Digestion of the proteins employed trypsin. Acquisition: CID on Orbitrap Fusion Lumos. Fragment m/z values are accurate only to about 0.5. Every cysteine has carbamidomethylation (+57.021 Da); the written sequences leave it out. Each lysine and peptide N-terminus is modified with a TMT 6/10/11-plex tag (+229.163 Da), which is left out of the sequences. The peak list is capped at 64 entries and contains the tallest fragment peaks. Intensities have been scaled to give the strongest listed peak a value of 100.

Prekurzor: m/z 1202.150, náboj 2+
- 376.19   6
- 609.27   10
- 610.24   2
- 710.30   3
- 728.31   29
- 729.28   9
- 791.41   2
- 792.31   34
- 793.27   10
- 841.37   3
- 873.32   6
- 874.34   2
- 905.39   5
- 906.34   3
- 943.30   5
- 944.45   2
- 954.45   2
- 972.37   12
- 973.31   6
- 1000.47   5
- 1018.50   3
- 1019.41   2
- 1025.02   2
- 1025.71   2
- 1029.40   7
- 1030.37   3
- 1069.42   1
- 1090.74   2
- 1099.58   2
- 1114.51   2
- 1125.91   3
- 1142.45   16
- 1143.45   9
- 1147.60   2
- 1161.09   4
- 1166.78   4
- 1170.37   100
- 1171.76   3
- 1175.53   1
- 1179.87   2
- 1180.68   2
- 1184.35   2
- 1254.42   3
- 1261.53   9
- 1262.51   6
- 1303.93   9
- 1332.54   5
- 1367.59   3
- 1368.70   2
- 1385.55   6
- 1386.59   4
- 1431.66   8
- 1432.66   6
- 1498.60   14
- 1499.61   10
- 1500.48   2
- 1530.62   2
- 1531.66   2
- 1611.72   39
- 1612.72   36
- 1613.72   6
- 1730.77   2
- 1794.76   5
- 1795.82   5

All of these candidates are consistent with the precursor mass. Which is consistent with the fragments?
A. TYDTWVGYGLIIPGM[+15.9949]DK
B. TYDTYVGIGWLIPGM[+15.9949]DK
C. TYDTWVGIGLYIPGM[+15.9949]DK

Selected: B, TYDTYVGIGWLIPGM[+15.9949]DK. The matched b and y ions number 10 for A, 17 for B and 8 for C.

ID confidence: 90%
Annotated peaks:
376.19: y(1)
609.27: b(3)
610.24: b(3) 13C
710.30: b(4)
792.31: y(5)
793.27: y(5) 13C
873.32: b(5)
874.34: b(5) 13C
905.39: y(6)
906.34: y(6) 13C
954.45: b(6)-H2O
972.37: b(6)
973.31: b(6) 13C
1000.47: y(7)-H2O
1018.50: y(7)
1019.41: y(7) 13C
1029.40: b(7)
1030.37: b(7) 13C
1142.45: b(8)
1143.45: b(8) 13C
1261.53: y(9)
1262.51: y(9) 13C
1367.59: b(10)-H2O
1368.70: b(10)-H2O 13C
1385.55: b(10)
1386.59: b(10) 13C
1431.66: y(11)
1432.66: y(11) 13C
1498.60: b(11)
1499.61: b(11) 13C
1530.62: y(12)
1531.66: y(12) 13C
1611.72: b(12)
1612.72: b(12) 13C
1794.76: y(14)
1795.82: y(14) 13C